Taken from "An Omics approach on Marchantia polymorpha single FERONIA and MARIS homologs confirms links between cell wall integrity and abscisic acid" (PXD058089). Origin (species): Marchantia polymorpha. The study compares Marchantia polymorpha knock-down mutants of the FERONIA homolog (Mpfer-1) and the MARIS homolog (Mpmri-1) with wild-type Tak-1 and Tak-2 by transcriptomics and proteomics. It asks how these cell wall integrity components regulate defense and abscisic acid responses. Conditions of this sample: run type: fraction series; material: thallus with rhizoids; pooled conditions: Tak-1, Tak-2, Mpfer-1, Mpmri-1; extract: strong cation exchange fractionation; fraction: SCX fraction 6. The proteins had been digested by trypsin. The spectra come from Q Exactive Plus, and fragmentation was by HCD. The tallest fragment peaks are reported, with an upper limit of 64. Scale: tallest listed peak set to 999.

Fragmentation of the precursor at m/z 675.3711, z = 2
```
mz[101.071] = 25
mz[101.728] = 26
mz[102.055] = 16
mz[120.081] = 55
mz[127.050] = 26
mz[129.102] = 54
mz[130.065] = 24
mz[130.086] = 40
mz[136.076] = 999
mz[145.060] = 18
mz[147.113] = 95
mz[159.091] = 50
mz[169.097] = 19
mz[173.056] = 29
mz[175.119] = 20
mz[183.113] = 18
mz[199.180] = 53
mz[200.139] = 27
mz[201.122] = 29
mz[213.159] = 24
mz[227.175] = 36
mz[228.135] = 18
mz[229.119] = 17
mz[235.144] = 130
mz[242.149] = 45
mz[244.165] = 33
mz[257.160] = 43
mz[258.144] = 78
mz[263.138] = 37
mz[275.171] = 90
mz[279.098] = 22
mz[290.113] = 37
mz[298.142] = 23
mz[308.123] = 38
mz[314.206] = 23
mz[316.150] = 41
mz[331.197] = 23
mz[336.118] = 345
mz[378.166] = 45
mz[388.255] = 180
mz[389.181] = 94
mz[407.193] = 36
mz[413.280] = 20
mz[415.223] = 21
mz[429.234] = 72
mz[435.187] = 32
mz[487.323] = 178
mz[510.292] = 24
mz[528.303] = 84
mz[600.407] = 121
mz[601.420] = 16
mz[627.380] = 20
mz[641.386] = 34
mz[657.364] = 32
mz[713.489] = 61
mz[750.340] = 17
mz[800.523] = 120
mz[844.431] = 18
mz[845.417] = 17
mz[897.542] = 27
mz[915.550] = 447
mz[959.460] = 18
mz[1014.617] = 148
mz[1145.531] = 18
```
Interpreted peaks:
147.113 → y1+
275.171 → y2+
388.255 → y3+
487.323 → y4+
600.407 → y5+
713.489 → y6+
800.523 → y7+
915.550 → y8+
1014.617 → y9+
173.056 → b2+
336.118 → b3+
435.187 → b4+
129.102 → y1-H2O+
130.086 → y1-NH3+
257.160 → y2-H2O+
258.144 → y2-NH3+
897.542 → y8-H2O+
145.060 → a2+
308.123 → a3+
407.193 → a4+
183.113 → internal SL-H2O
199.180 → internal LI-CO
201.122 → internal SL
213.159 → internal IV
227.175 → internal LI
235.144 → internal YV-CO
242.149 → internal LQ
263.138 → internal YV
279.098 → internal DY
298.142 → internal DSL-H2O
314.206 → internal SLI
316.150 → internal DSL
378.166 → internal DYV
429.234 → internal DSLI
101.071 → immonium Q
136.076 → immonium Y
Call: GDYVDSLIVLQK
Confidence: very strong
Mods: none; Molecular formula: C61H100N14O20; Calculated monoisotopic mass: 1348.7238 Da; Precursor error: +2.8 ppm; Share of listed intensity explained: 82%; Cleavages seen: 10 of 11; Measured neutral mass: 1348.728 Da; Residues whose order the peaks leave open: G1-D2